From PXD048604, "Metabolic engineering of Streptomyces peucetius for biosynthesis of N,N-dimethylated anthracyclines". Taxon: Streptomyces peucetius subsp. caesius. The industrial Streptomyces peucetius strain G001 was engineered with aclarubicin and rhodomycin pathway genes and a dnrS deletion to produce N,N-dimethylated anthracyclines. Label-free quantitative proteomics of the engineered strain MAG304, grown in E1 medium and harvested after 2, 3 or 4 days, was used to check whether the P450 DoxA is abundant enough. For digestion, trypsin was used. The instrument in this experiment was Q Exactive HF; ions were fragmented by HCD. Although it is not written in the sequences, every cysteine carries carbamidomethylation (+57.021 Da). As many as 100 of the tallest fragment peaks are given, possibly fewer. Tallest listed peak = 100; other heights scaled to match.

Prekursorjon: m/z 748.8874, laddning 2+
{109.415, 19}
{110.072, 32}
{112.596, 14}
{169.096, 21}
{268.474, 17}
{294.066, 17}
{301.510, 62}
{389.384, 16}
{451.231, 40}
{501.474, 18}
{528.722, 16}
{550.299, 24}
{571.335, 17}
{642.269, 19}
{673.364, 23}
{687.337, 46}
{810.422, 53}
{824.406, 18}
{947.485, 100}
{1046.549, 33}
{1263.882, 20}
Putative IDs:
  AELHVHHVGSASPR (prob. 90%)
Elemental formula: C64H101N23O19 | Precursor error: -2.8 ppm | Matched intensity: 49% | Bond coverage: 4 of 13 | Protein: Adenosine deaminase (OGH68_26735, A0ABY6ICG8) | Position in protein: 14-27 | Species: Streptomyces peucetius | Measured neutral mass: 1495.760 Da
Assignments: 947.49 -> y9, 810.42 -> y8, 451.23 -> b4, 1046.55 -> y10, 110.07 -> Imm-H, 550.30 -> b5, 673.36 -> y7